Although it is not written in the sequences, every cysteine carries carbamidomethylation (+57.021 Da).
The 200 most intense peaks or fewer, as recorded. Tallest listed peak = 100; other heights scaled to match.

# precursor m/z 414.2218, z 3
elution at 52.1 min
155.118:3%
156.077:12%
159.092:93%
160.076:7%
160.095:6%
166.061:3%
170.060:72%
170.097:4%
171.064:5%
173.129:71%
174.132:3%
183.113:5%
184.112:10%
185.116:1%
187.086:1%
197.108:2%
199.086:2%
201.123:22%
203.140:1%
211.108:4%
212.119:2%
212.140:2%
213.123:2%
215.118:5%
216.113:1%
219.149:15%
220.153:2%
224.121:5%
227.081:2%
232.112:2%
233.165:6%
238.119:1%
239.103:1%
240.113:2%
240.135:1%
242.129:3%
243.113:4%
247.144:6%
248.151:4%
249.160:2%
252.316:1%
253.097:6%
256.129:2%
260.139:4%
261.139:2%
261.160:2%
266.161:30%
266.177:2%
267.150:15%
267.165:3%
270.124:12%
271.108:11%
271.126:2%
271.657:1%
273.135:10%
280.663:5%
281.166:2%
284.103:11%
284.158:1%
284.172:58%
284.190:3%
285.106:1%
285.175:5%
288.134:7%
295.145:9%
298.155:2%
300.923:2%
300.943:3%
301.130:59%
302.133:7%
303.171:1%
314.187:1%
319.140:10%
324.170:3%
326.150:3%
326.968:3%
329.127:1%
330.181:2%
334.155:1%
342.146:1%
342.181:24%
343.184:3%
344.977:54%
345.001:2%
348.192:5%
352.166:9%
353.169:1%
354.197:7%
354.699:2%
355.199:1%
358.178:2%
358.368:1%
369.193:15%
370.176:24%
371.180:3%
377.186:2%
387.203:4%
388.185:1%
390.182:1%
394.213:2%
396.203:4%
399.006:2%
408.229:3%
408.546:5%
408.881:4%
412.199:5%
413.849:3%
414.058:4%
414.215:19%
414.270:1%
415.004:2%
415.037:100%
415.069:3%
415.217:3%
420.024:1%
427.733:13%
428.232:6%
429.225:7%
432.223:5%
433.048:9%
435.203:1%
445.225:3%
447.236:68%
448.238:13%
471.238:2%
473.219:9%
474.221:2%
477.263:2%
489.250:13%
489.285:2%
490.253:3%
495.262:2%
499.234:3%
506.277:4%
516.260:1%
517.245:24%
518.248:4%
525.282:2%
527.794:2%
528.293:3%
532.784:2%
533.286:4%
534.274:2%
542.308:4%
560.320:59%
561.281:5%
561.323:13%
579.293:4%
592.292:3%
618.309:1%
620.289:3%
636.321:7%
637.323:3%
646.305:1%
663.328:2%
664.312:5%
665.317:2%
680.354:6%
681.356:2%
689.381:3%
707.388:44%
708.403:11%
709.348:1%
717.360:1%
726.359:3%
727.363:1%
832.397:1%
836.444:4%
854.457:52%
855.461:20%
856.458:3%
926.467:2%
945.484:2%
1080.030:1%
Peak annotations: 284.17 -> y2 +HK | 447.24 -> y3 +Y | 224.12 -> y3++ | 560.32 -> y4 +L | 280.66 -> y4++ | 707.39 -> y5 +F | 354.20 -> y5++ | 854.46 -> y6 +F | 427.73 -> y6++ | 477.26 -> y7++ +V | 527.79 -> y8++ +T | 288.13 -> b2 +WT | 387.20 -> b3 +V | 534.27 -> b4 +F | 266.16 -> y2-H2O | 429.23 -> y3-H2O | 542.31 -> y4-H2O | 270.12 -> b2-H2O | 369.19 -> b3-H2O | 516.26 -> b4-H2O | 663.33 -> b5-H2O | 260.14 -> a2 | 506.28 -> a4 | 408.55 -> prec-NH3+++ | 330.18 -> internal-TVF-H2O | 348.19 -> internal-TVF | 394.21 -> internal-VFF | 408.23 -> internal-FFL | 414.22 -> internal-LYH | 495.26 -> internal-TVFF | 561.28 -> internal-FLYH | 159.09 -> Imm-W | 160.10 -> Imm-W isotope | 261.14 -> a2 isotope | 267.17 -> y2-H2O isotope | 271.13 -> b2-H2O isotope | 281.17 -> y4++ isotope | 285.18 -> y2 isotope | 354.70 -> y5++ isotope | 355.20 -> y5++ 2nd isotope | 408.88 -> prec-NH3+++ isotope | 428.23 -> y6++ isotope | 448.24 -> y3 isotope | 561.32 -> y4 isotope | 855.46 -> y6 isotope | 856.46 -> y6 2nd isotope
Putative IDs:
1. WTVFFLYHK (99%)
Modifications: none
Chemical formula: C65H85N13O12
Calculated mass: 1239.6441 Da
Error: -0.4 ppm
Explained intensity: 42%
Residues the ladder does not order: H8-K9

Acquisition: Experimental condition: organism: Botrytis cinerea; strain: B05.10; material: mycelium; genotype: wild type; medium: YEPD; extract: anti-lactyllysine enriched tryptic peptides. Proteins were digested with trypsin. Instrument: Q Exactive HF (fragmentation by HCD).